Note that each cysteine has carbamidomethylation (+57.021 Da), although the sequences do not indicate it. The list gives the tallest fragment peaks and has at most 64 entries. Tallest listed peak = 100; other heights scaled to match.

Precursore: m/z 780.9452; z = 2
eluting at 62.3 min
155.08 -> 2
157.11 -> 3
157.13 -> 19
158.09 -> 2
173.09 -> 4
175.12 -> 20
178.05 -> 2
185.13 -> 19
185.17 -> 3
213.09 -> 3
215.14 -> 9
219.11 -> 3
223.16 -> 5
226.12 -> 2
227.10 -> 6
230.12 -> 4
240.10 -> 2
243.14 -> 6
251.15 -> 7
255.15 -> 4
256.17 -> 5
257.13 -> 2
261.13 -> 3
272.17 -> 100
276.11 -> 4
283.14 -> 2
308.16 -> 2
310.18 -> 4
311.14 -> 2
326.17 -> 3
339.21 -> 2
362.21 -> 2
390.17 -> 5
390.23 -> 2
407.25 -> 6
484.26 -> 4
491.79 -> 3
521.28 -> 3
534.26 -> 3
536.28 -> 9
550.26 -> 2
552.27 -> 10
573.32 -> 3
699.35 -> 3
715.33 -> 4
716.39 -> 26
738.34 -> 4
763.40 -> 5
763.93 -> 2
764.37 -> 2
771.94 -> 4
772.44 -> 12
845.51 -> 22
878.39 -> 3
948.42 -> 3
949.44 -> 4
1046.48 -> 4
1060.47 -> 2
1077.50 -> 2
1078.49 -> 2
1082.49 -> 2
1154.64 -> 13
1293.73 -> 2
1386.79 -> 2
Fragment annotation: 157.11: y1-H2O | 158.09: y1-NH3 | 175.12: y1 | 223.16: a2 | 251.15: b2 | 390.23: b3-NH3 | 407.25: b3 | 491.79: b8 2+ | 573.32: b9 2+ | 716.39: y5 | 771.94: precursor-H2O 2+ | 772.44: precursor-NH3 2+ | 845.51: b7 | 1154.64: y9 | 1293.73: y10-NH3 | 1386.79: b11
Proposed sequence: HLRPLLDHYLQR, 99%
Mods: none | Elemental formula: C71H113N23O17 | Precursor error: +4.7 ppm | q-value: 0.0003 | Organism: Bombyx mori | Measured neutral mass: 1559.876 Da

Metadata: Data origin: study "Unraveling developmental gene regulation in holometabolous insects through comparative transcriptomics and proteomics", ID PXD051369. In terms of species, the sample is from Bombyx mori. Experimental condition: material: whole animal; time: egg, freshly laid (white); stage: egg. Enzymatic digestion was performed using trypsin. The spectra come from Orbitrap Exploris 480, and fragmentation was by HCD.